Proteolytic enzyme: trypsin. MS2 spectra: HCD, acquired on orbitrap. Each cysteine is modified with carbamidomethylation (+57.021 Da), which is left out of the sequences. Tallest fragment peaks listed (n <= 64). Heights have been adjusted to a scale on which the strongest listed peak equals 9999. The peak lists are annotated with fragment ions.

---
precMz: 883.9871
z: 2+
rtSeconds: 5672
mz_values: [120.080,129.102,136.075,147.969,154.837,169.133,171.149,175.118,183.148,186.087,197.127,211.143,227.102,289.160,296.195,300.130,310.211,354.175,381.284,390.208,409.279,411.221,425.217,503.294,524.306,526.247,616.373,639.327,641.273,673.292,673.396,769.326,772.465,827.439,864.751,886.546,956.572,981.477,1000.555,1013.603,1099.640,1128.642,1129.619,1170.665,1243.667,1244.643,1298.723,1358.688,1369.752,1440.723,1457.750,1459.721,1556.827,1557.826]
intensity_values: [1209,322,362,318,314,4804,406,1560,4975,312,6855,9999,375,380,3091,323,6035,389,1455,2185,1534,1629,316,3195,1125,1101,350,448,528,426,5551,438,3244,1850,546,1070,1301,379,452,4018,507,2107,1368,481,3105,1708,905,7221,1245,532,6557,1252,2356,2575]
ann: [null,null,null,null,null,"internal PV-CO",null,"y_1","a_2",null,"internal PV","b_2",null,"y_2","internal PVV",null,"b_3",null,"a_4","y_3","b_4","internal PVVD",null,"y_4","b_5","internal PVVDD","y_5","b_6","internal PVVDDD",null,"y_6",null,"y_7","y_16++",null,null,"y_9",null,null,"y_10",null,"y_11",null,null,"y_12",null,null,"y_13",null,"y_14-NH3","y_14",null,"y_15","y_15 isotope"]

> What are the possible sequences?
1) LPVVDDDGALVGIITNR	0.99

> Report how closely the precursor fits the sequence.
A theoretical m/z of 883.9860 puts the error at +1.3 ppm.

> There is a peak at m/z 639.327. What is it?
m/z 639.327: b_6, the first 6 residues (LPVVDD), charge 1+.

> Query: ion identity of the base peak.
The annotation at m/z 211.143 is b_2, which stands for the first 2 residues (LP), charge 1+.